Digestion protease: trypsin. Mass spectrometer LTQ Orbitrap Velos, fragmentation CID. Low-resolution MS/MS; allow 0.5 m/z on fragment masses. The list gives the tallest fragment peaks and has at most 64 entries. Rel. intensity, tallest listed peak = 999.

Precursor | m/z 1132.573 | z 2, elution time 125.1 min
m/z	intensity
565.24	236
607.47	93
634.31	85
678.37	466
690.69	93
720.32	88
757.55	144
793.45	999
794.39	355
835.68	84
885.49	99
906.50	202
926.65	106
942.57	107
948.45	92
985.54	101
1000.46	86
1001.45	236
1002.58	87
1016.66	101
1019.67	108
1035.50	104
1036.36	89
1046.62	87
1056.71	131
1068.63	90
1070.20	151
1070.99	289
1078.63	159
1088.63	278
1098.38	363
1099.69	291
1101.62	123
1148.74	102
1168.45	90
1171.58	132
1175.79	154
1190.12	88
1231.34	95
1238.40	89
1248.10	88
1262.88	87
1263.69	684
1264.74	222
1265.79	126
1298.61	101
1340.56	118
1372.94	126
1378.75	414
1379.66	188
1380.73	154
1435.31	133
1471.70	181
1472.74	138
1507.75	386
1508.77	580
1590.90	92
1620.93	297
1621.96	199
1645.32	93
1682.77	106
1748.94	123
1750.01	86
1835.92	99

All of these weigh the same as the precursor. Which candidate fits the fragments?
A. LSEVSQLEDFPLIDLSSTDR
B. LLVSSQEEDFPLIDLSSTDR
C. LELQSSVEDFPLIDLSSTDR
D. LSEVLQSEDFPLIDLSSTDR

The answer is LSEVSQLEDFPLIDLSSTDR, option A. Number of matched b and y ions: 15 for A, 13 for B, 12 for C and 13 for D.

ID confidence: almost certain
Assigned peaks: y5 at 565.24; y6 at 678.37; b7 at 757.55; y7 at 793.45; y7 13C at 794.39; y8 at 906.50; b9 at 1001.45; b9 13C at 1002.58; y9 at 1019.67; b10 at 1148.74; y11 at 1263.69; y11 13C at 1264.74; b12-H2O at 1340.56; y12 at 1378.75; y12 13C at 1379.66; b13 at 1471.70; b13 13C at 1472.74; y13 at 1507.75; y14 at 1620.93; y14 13C at 1621.96; y15 at 1748.94; y15 13C at 1750.01; y16 at 1835.92